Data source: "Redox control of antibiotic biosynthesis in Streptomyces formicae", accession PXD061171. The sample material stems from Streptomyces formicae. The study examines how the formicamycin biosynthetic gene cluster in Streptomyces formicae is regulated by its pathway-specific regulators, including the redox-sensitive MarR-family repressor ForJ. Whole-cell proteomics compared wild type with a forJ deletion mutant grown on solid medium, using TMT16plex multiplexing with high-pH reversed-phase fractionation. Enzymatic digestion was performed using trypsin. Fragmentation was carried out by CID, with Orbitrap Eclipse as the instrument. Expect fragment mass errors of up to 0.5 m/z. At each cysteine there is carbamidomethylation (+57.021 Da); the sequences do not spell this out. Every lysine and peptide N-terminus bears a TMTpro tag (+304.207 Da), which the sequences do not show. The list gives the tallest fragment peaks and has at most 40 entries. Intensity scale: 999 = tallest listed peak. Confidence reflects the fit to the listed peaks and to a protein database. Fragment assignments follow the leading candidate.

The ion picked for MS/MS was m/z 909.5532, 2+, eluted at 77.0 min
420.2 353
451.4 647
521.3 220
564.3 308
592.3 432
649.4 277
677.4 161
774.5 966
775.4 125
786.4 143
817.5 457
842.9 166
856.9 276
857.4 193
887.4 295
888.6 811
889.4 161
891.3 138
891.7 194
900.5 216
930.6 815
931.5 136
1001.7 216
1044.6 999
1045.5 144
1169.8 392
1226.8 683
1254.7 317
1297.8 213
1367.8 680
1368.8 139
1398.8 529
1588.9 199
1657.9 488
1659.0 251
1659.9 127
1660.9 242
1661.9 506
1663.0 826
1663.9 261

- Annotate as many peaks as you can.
  451.4 = y1, 677.4 = y3, 774.5 = y4, 888.6 = y5, 1001.7 = y6, 1169.8 = y8, 1226.8 = y9, 1297.8 = y10, 1398.8 = y11, 420.2 = b1, 521.3 = b2, 592.3 = b3, 649.4 = b4, 817.5 = b6, 930.6 = b7, 1044.6 = b8, 1254.7 = b10, 1367.8 = b11, 564.3 = a3 or y2, 900.5 = p-H2O^2+, 775.4 = y4 iso1, 889.4 = y5 iso1, 931.5 = b7 iso1, 1045.5 = b8 iso1, 1368.8 = b11 iso1

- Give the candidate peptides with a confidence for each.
  - DTAGPAINPLLK - secure, 99%

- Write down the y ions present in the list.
  y1, y3, y4, y5, y6, y8, y9, y10 and y11.

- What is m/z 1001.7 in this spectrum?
  The peak at m/z 1001.7 is the ion y6, which here means the last 6 residues (INPLLK), charge 1+.

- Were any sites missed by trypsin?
  No, none.